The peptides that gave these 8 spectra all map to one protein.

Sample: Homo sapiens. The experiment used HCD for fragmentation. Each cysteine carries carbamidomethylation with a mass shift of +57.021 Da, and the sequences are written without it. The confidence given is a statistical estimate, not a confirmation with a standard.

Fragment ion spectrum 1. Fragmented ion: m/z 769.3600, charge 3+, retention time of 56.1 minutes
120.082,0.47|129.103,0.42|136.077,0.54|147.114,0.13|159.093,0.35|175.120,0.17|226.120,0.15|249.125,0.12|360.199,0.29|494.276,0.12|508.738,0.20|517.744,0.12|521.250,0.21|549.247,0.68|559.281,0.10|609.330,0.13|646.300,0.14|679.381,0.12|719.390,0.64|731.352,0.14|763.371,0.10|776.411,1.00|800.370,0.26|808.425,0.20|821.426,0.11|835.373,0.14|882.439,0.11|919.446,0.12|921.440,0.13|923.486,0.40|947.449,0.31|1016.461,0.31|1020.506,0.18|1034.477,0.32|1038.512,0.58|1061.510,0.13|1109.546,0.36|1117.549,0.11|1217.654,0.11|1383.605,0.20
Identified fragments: 175.120 (y1+); 494.276 (y4+); 719.390 (y6+); 360.199 (y6++); 776.411 (y7+); 923.486 (y8+); 1038.512 (y9+); 1109.546 (y10+); 549.247 (b4+); 646.300 (b5+); 800.370 (b7+); 947.449 (b8+); 1034.477 (b9+); 517.744 (b9++); 1383.605 (b12+); 1020.506 (y9-H2O+); 1016.461 (b9-H2O+); 508.738 (b9-H2O++); 521.250 (a4+); 919.446 (a8+); 763.371 (parent-H2O+++); 226.120 (int PQ); 249.125 (int FT); 120.082 (imm(F)); 136.077 (imm(Y))
Possible peptides:
- RDNYPPGFSYADFGPQFTAR - high

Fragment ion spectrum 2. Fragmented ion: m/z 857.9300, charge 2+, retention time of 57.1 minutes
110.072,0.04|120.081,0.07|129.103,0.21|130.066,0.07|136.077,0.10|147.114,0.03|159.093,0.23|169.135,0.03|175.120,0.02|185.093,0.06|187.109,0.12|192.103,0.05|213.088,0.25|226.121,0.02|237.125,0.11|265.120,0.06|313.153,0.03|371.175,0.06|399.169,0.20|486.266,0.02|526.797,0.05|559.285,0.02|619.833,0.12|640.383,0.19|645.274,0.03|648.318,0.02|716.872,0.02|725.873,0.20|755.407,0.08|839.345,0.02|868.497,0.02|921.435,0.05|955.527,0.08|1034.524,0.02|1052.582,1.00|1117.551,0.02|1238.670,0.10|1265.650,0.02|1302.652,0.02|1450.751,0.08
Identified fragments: 187.109 (y2+); 640.383 (y6+); 755.407 (y7+); 868.497 (y8+); 955.527 (y9+); 1052.582 (y10+); 526.797 (y10++); 1238.670 (y11+); 619.833 (y11++); 1450.751 (y13+); 725.873 (y13++); 265.120 (b2+); 716.872 (y13-H2O++); 645.274 (b5-H2O+); 237.125 (a2+); 185.093 (int PS); 213.088 (int PD); 371.175 (int WPS); 399.169 (int PDW); 136.077 (imm(Y)); 159.093 (imm(W))
Possible peptides:
- YTPDWPSLDSRPLPA - very high

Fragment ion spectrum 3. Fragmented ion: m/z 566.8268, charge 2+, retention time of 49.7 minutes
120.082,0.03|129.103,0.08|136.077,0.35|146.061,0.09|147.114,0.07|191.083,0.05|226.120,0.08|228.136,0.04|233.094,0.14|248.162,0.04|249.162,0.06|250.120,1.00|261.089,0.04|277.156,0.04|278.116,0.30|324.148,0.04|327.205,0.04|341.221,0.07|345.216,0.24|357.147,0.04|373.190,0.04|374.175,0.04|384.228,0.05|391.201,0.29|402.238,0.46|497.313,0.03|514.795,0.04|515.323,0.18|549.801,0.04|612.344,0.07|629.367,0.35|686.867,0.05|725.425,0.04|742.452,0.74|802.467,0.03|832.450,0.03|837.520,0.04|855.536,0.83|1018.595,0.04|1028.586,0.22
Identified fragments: 147.114 (y1+); 248.162 (y2+); 345.216 (y3+); 402.238 (y4+); 515.323 (y5+); 629.367 (y6+); 742.452 (y7+); 855.536 (y8+); 1018.595 (y9+); 278.116 (b2+); 391.201 (b3+); 129.103 (y1-H2O+); 327.205 (y3-H2O+); 384.228 (y4-H2O+); 497.313 (y5-H2O+); 249.162 (y5-H2O++); 612.344 (y6-NH3+); 725.425 (y7-NH3+); 837.520 (y8-H2O+); 261.089 (b2-NH3+); 373.190 (b3-H2O+); 374.175 (b3-NH3+); 250.120 (a2+); 228.136 (int LN); 277.156 (int YL); 341.221 (int LLN); 136.077 (imm(Y))
Possible peptides:
- NYLLNIGPTK - very high

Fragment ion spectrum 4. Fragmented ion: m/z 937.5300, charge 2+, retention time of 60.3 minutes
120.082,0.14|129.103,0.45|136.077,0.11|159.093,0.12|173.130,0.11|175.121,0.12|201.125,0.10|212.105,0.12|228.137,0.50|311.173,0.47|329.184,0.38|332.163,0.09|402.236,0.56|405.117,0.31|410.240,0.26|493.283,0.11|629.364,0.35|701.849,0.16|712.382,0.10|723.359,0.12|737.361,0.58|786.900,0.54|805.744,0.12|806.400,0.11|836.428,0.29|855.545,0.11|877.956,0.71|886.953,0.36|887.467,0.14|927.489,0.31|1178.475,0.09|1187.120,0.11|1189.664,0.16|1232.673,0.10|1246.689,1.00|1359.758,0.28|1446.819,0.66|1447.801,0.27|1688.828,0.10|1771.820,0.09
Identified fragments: 402.236 (y4+); 629.364 (y6+); 855.545 (y8+); 1189.664 (y11+); 1246.689 (y12+); 1359.758 (y13+); 1446.819 (y14+); 228.137 (b2+); 329.184 (b3+); 129.103 (y1-H2O+); 311.173 (b3-H2O+); 410.240 (b4-H2O+); 173.130 (int TV-CO); 201.125 (int TV); 136.077 (imm(Y))
Possible peptides:
- VQTVSLGGNYLLNIGPTK - very high

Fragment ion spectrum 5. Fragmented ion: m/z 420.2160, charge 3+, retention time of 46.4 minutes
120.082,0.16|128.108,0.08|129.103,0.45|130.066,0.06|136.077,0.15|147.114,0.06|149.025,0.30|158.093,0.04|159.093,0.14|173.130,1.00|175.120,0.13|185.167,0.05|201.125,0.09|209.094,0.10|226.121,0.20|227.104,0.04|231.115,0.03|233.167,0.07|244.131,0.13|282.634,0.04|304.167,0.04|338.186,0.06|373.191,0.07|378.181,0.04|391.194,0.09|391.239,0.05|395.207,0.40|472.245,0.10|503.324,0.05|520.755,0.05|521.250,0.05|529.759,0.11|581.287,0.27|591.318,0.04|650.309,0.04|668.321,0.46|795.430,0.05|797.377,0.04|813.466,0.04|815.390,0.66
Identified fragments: 175.120 (y1+); 338.186 (y2+); 395.207 (y3+); 581.287 (y4+); 668.321 (y5+); 815.390 (y6+); 472.245 (y7++); 529.759 (y8++); 201.125 (b2+); 591.318 (b5+); 158.093 (y1-NH3+); 378.181 (y3-NH3+); 282.634 (y4-NH3++); 650.309 (y5-H2O+); 797.377 (y6-H2O+); 520.755 (y8-H2O++); 521.250 (y8-NH3++); 173.130 (a2+); 244.131 (int DK); 120.082 (imm(F)); 136.077 (imm(Y)); 159.093 (imm(W))
Possible peptides:
- SIDKFSWGYR - very high

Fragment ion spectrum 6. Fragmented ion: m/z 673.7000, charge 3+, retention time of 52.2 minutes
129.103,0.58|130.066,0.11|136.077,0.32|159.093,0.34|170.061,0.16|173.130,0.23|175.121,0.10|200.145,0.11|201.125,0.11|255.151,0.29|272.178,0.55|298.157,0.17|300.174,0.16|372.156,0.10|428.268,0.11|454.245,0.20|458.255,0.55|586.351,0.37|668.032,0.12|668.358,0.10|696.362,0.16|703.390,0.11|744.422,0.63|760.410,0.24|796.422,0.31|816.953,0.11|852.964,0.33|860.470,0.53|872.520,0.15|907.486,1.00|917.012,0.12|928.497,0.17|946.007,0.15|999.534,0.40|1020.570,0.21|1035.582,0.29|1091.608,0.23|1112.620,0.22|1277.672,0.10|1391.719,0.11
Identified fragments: 175.121 (y1+); 458.255 (y3+); 586.351 (y4+); 744.422 (y6+); 907.486 (y7+); 454.245 (y7++); 1020.570 (y8+); 1091.608 (y9+); 1277.672 (y11+); 1391.719 (y12+); 696.362 (y12++); 796.422 (y14++); 852.964 (y15++); 946.007 (y16++); 428.268 (b3+); 928.497 (b8+); 999.534 (b9+); 1112.620 (b10+); 298.157 (b2-NH3+); 668.032 (parent-NH3+++); 173.130 (int LS-CO); 201.125 (int LS); 272.178 (int WL-CO); 300.174 (int WL); 372.156 (int NGEA); 136.077 (imm(Y)); 159.093 (imm(W))
Possible peptides:
- KWLSINGEAIYASKPWR - high

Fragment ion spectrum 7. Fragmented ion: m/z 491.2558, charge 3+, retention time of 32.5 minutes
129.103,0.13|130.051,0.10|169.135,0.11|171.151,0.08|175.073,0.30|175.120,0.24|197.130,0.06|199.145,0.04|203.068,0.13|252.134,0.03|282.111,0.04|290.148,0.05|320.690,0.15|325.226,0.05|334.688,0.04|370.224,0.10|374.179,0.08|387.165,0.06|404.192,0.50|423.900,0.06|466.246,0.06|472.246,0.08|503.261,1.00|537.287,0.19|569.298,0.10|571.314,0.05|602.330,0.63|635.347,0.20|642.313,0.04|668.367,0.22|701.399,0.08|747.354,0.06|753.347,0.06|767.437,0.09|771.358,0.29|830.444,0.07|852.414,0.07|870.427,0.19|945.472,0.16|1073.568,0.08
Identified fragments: 175.120 (y1+); 290.148 (y2+); 404.192 (y3+); 503.261 (y4+); 252.134 (y4++); 602.330 (y5+); 701.399 (y6+); 830.444 (y7+); 945.472 (y8+); 1073.568 (y9+); 537.287 (y9++); 635.347 (y11++); 423.900 (y11+++); 203.068 (b2+); 642.313 (b6+); 771.358 (b7+); 870.427 (b8+); 387.165 (y3-NH3+); 282.111 (b3-H2O+); 753.347 (b7-H2O+); 852.414 (b8-H2O+); 175.073 (a2+); 169.135 (int PV-CO); 171.151 (int VV-CO); 197.130 (int PV); 199.145 (int VV); 325.226 (int PVK); 472.246 (int VKDE); 569.298 (int PVKDE); 668.367 (int PVKDEV)
Possible peptides:
- DSPVKDEVVVNDR - very high

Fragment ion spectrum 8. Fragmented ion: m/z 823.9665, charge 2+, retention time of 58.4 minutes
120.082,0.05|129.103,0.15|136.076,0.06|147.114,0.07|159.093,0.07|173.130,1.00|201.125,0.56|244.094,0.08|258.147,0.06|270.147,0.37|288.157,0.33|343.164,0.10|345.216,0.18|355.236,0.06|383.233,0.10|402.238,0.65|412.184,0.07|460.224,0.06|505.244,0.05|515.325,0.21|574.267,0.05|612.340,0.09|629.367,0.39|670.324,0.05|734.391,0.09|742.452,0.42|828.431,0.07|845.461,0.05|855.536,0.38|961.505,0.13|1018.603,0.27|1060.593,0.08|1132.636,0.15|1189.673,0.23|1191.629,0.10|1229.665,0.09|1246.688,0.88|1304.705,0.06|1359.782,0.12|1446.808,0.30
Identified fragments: 147.114 (y1+); 345.216 (y3+); 402.238 (y4+); 515.325 (y5+); 629.367 (y6+); 742.452 (y7+); 855.536 (y8+); 1018.603 (y9+); 1132.636 (y10+); 1189.673 (y11+); 1246.688 (y12+); 1359.782 (y13+); 1446.808 (y14+); 201.125 (b2+); 288.157 (b3+); 129.103 (y1-H2O+); 612.340 (y6-NH3+); 1229.665 (y12-NH3+); 270.147 (b3-H2O+); 383.233 (b4-H2O+); 173.130 (a2+); 258.147 (int SLG); 136.076 (imm(Y))
Possible peptides:
- TVSLGGNYLLNIGPTK - very high

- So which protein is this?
  Tissue alpha-L-fucosidase (FUCA1, P04066).

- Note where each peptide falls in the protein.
  YTPDWPSLDSRPLPA (37-51), RDNYPPGFSYADFGPQFTAR (94-113), DSPVKDEVVVNDR (252-264), SIDKFSWGYR (298-307), VQTVSLGGNYLLNIGPTK (326-343), TVSLGGNYLLNIGPTK (328-343), NYLLNIGPTK (334-343), KWLSINGEAIYASKPWR (360-376).

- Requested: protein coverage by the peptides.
  A total of 93 of 466 residues (20%).